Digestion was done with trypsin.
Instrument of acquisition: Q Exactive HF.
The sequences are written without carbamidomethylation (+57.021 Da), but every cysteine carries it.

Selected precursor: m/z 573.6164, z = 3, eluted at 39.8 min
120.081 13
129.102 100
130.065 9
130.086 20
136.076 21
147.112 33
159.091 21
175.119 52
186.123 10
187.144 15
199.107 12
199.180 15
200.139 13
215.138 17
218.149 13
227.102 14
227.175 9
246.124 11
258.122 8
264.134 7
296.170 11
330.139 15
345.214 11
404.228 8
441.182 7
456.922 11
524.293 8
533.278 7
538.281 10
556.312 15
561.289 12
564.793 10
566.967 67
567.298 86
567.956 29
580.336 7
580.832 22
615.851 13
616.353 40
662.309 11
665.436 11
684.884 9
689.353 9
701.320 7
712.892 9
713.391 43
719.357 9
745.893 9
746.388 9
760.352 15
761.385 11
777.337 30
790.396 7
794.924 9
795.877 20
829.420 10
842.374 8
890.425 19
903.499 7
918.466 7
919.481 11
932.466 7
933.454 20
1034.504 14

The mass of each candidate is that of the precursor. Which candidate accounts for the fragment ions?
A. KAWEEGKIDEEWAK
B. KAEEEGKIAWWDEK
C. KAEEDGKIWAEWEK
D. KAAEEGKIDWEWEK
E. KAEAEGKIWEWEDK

Pick A, KAWEEGKIDEEWAK.

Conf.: high, 99%
Marked peaks:
| m/z | ion |
|---|---|
| 129.102 | y1-H2O |
| 147.112 | y1 |
| 777.337 | y6 |
| 159.091 | imm. W |
| 795.877 | y13(2+) |
| 130.086 | y1-NH3 |
| 890.425 | y7 |
| 760.352 | y12(2+) |
| 200.139 | b2 |
| 218.149 | y2 |
| 662.309 | y5 |
| 829.420 | b7 |
| 538.281 | y9(2+) |
| 404.228 | y3 |
| 533.278 | y4 |
| 701.320 | b6 |